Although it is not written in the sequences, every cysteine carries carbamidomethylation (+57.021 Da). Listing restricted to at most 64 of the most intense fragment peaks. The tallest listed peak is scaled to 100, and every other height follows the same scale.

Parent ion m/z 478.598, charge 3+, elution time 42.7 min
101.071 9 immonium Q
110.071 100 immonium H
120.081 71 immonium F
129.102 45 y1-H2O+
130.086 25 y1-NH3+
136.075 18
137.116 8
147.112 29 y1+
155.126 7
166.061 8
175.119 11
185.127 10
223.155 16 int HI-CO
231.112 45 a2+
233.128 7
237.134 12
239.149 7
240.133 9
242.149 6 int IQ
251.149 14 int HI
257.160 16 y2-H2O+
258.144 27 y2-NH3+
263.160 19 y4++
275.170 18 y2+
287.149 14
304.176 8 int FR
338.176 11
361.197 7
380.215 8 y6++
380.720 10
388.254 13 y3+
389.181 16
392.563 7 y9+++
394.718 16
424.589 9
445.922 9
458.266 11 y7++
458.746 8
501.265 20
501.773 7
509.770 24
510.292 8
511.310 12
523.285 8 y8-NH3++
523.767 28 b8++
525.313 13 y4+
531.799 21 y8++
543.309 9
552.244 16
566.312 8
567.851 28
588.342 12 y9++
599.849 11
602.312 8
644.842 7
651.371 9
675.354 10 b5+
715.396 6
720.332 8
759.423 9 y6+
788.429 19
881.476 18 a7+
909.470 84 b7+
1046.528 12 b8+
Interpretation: (pyro)-QFLFRPHHIQK [99%]
Elemental formula: C69H100N20O14 | Theoretical neutral mass: 1432.7728 Da | Matched intensity: 64% | Backbone bonds with an ion: 8 of 10 | Measured neutral mass: 1432.772 Da | Order taken from the database: Q1-F2, P6-H7

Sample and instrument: The biological material was derived from Homo sapiens. Recorded for this sample: strain: HEK293; material: cells; method: SILAC labelling; fraction: 14. Proteins were subjected to digestion with trypsin. Tandem mass spectra were obtained by HCD.